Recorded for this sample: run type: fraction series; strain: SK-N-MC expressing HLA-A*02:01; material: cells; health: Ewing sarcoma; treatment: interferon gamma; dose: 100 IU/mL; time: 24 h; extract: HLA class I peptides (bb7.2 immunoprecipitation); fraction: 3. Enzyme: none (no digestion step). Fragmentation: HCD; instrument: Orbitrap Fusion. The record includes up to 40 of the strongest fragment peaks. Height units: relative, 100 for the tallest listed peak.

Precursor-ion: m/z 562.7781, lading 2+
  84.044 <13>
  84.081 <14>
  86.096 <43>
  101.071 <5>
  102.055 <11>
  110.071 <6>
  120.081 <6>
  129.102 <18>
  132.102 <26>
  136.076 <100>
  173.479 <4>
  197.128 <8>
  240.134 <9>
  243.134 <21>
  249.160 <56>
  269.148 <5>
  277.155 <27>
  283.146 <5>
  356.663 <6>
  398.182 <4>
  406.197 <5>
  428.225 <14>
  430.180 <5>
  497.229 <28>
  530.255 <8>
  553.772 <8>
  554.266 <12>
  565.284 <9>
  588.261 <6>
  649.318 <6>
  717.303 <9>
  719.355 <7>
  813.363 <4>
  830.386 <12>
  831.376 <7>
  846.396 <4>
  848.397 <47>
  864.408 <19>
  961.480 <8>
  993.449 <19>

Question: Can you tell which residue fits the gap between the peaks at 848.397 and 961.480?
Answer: Gap of 113.083 observed, consistent with residue mass 113.084 for leucine or isoleucine (L/I).

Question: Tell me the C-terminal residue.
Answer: Leucine or isoleucine (L/I)

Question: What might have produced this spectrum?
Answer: YLEKDSQEL - 99%

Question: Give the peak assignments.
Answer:
  132.102 y1
  719.355 y6
  848.397 y7
  961.480 y8
  277.155 b2
  406.197 b3
  649.318 b5
  864.408 b7
  993.449 b8
  497.229 b8(2+)
  243.134 y2-18
  830.386 y7-18
  831.376 y7-17
  846.396 b7-18
  249.160 a2
  553.772 parent-18(2+)
  554.266 parent-17(2+)
  84.044 E-18 immonium
  84.081 K-17 immonium
  86.096 L/I immonium
  101.071 Q immonium
  102.055 E immonium
  136.076 Y immonium

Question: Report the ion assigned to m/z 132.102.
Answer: m/z: 132.102 | Ion: y1 | Description: the last residue (L), charge 1+

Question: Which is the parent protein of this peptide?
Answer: MRN complex-interacting protein (MRNIP, Q6NTE8), residues 110 to 118.

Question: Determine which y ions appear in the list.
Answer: y1, y6, y7 and y8.